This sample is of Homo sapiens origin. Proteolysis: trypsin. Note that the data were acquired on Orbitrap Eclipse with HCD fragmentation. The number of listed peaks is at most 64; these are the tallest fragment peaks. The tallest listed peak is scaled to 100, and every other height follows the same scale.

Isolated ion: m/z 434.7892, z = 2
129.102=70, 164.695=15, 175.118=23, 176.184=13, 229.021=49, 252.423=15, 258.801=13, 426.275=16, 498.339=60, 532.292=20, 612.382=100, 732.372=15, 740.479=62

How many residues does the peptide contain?
Peptide length = 7 residues.

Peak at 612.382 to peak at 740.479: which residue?
Measured gap 128.097 versus residue mass 128.095: a match to lysine (K).

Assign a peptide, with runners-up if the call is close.
KKNPLLR
Reliability: confident

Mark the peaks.
y1 175.118; prec-NH3²⁺ 426.275; y4 498.339; y5 612.382; y6 740.479

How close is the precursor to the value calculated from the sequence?
Calc. m/z 434.7900, error -1.8 ppm.